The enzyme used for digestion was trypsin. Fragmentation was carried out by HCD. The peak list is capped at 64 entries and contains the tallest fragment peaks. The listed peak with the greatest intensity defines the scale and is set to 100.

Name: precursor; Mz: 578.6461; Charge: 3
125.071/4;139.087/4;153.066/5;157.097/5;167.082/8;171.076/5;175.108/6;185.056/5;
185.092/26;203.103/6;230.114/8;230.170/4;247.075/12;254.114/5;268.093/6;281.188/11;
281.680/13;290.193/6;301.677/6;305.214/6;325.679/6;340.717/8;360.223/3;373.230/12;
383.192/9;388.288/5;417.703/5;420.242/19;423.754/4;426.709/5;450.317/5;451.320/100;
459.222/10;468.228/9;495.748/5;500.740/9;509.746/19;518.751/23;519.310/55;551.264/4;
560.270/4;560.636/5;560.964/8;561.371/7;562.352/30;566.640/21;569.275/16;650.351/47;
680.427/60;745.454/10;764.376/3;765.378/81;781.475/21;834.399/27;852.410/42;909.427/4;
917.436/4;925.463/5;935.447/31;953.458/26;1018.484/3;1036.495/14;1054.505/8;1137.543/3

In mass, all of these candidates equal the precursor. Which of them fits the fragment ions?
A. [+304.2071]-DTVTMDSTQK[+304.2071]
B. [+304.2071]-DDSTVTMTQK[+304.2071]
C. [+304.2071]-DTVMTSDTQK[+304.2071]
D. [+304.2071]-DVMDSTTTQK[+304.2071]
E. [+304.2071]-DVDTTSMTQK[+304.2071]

Candidate D. Matching b and y ions: 6 for A, 6 for B, 6 for C, 12 for D and 7 for E.

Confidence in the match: high, 99%
Assigned peaks: 451.320 y1 | 290.193 y2(2+) | 680.427 y3 | 340.717 y3(2+) | 781.475 y4 | 420.242 b1 | 519.310 b2 | 650.351 b3 | 765.378 b4 | 852.410 b5 | 953.458 b6 | 1054.505 b7 | 561.371 y2-18 | 562.352 y2-17 | 281.680 y2-17(2+) | 834.399 b5-18 | 935.447 b6-18 | 1036.495 b7-18 | 1137.543 b8-18 | 925.463 a6 | 175.108 int TT-28 | 185.092 int TT-18 | 203.103 int TT | 230.114 int TQ | 247.075 int MD | 305.214 cleaved tag